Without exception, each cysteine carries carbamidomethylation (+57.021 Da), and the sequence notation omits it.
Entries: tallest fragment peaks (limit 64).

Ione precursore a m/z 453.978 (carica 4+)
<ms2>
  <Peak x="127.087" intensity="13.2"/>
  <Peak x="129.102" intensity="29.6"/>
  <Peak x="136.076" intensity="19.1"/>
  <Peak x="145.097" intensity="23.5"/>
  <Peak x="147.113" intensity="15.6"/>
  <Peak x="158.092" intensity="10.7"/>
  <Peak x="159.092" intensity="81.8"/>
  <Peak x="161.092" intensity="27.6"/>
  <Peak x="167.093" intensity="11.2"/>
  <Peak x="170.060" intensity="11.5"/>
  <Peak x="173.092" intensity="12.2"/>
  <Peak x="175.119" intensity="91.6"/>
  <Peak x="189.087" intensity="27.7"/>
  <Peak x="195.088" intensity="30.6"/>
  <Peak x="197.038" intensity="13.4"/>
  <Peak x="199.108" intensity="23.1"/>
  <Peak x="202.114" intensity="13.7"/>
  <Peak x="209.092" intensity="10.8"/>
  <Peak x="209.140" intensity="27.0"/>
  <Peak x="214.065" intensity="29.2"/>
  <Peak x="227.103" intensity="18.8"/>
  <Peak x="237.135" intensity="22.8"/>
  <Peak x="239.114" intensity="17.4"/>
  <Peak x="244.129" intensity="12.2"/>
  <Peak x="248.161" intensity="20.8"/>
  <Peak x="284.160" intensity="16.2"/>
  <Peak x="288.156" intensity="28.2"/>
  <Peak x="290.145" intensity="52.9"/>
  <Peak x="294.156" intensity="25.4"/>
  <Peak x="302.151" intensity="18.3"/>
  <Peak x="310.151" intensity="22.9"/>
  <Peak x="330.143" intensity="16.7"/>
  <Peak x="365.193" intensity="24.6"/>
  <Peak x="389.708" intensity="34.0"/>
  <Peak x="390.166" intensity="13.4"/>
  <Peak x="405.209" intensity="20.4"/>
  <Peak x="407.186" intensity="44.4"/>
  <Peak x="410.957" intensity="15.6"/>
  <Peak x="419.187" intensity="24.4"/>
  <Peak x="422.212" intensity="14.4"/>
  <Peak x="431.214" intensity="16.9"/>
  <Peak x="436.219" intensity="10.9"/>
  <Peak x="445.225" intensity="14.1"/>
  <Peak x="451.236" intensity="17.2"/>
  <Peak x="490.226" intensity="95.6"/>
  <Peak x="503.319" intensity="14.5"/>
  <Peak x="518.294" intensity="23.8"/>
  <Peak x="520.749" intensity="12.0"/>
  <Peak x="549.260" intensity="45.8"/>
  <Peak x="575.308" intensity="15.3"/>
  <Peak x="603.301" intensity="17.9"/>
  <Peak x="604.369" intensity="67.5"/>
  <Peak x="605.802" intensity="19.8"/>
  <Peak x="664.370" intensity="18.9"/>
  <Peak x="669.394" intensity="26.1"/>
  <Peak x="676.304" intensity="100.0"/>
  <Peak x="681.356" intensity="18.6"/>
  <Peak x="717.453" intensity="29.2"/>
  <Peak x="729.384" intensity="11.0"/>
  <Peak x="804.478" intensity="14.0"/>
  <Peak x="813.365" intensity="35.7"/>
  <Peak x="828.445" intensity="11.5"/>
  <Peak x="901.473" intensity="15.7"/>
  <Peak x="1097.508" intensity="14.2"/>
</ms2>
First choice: ATHVGHLGAGVHWAEDR (prob. 99%)
Mods: none; Calculated mass: 1811.8816 Da; Explained intensity: 60%; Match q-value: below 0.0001; Measured neutral mass: 1811.883 Da; Order not shown by the fragments: V4-H6, A9-G10
Annotation:
  145.097 a2
  158.092 y1-17
  159.092 W immonium
  167.093 int. GH-28
  173.092 b2
  175.119 y1
  195.088 int. GH
  209.140 int. HV-28
  237.135 int. HV
  239.114 int. TH
  290.145 y2
  294.156 int. HVG
  302.151 b6^2
  310.151 b3
  330.143 y5-17^2
  365.193 int. GHLG
  407.186 y6^2
  410.957 y15^4
  419.187 y3
  431.214 int. HVGH
  436.219 y16^4
  451.236 b10^2
  490.226 y4
  520.749 y9^2
  549.260 y10^2
  575.308 a6
  603.301 b6
  605.802 y11^2
  676.304 y5
  813.365 y6
  901.473 b10
  1097.508 y10

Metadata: The sample was prepared from Myxococcus xanthus DK 1622. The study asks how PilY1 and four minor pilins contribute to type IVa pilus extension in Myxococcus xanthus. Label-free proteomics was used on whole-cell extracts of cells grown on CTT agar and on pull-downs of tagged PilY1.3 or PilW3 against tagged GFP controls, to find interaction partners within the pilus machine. Conditions of this sample: strain: DK1622 derivative. Enzyme used for proteolysis: trypsin. Data were collected on Q Exactive.